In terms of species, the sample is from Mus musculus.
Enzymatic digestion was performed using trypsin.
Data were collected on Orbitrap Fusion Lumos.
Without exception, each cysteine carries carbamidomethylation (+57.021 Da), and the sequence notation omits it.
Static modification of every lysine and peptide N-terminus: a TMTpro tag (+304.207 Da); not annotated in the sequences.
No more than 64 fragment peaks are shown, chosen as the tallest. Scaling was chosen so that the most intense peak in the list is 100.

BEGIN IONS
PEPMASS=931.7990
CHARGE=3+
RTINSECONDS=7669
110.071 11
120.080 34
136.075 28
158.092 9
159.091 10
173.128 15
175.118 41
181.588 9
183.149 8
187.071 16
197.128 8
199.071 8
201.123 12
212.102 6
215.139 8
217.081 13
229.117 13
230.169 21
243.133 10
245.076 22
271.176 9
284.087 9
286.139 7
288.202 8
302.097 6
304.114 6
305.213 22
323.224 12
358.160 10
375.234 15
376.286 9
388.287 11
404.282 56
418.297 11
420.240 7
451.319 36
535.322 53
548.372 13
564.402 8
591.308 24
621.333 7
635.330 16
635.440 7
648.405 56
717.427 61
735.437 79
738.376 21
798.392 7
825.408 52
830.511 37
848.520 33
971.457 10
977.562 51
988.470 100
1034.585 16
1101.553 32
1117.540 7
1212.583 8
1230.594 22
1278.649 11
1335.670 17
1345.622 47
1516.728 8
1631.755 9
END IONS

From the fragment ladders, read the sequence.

Precursor m/z 931.7990, charge 3+, neutral mass 2792.375 Da.

Reading the y ions from the C-terminus, with water plus a proton (19.018) as the start:
y1 175.118: +156.100 = R
y2 288.202: +113.084 = L/I
y3 375.234: +87.032 = S
y5 591.308: +216.074 = a gap, perhaps D + T, or E + S
y6 738.376: +147.068 = F
y7 825.408: +87.032 = S
y8 988.470: +163.062 = Y
y9 1101.553: +113.083 = L/I
y10 1230.594: +129.041 = E
y11 1345.622: +115.028 = D
Step from the final y ion to the whole peptide (MH+): 1447.76 = an unread stretch

From a start of one proton (1.007), the b ions read from the N-terminal end:
b1 404.282: +403.275 = V with the terminal +304.21
b2 535.322: +131.040 = M
b3 648.405: +113.083 = L/I
b4 735.437: +87.032 = S
b5 848.520: +113.083 = L/I
b6 977.562: +129.042 = E
b7 1034.585: +57.023 = G
b9 1278.649: +244.064 = a gap, perhaps D + E
b10 1335.670: +57.021 = G

Joining the ladders at b 1335.670 and y 1345.622: 113.10 = L/I

Combined: VMLSLEG[gap 244.064]GLDELYSF[gap 216.074]SLR. These steps give only the mass of each gap. I and L are not distinguished.

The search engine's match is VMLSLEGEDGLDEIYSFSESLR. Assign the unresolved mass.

Gap 244.064 -> ED (244.070)
Gap 216.074 -> SE (216.075)
The peptide's calculated mass is 2792.375 Da.

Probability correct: 0.99
Fragment annotation: 175.118 is y1, 288.202 is y2, 375.234 is y3, 591.308 is y5, 738.376 is y6, 825.408 is y7, 988.470 is y8, 1101.553 is y9, 1230.594 is y10, 1345.622 is y11, 404.282 is b1, 535.322 is b2, 648.405 is b3, 735.437 is b4, 848.520 is b5, 977.562 is b6, 1034.585 is b7, 1278.649 is b9, 1335.670 is b10, 158.092 is y1-NH3, 271.176 is y2-NH3, 1212.583 is y10-H2O, 717.427 is b4-H2O, 830.511 is b5-H2O, 376.286 is a1, 173.128 is int LS-CO, 187.071 is int EG, 199.071 is int SE-H2O, 201.123 is int LS, 215.139 is int LE-CO, 217.081 is int SE, 229.117 is int LD, 243.133 is int LE, 245.076 is int ED, 284.087 is int GED-H2O, 286.139 is int DGL, 302.097 is int GED, 304.114 is int SES, 358.160 is int LDE, 120.080 is immonium F, 136.075 is immonium Y, 305.213 is cleaved tag